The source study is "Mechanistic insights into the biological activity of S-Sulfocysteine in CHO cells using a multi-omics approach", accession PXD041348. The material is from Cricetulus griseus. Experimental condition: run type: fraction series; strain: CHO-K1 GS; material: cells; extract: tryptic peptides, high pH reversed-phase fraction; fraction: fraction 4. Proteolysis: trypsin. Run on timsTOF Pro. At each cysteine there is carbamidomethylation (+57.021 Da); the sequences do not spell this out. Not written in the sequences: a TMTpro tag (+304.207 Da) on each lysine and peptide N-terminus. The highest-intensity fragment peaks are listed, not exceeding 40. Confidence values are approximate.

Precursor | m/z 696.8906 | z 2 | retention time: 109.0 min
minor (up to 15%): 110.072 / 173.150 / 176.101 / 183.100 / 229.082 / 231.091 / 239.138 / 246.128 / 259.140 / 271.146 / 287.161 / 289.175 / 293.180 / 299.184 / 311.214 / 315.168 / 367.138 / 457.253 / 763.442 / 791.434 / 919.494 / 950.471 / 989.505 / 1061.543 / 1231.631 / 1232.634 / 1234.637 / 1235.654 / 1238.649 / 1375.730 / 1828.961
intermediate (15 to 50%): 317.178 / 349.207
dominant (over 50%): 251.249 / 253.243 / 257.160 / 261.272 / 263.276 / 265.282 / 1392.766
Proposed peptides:
- VNCLQWIR (0.90)
Elemental formula: C56[13C]7H102N16[15N]2O15S | Intensity explained: 12% | Cleavages seen: 3 of 7 | Precursor neutral mass: 1391.767 Da | Residues the ladder does not order: N2-L4, W6-R8
Assignments: {"457.253": "y3-NH3", "763.442": "a4", "791.434": "b4", "919.494": "b5", "989.505": "y7", "1392.766": "p"}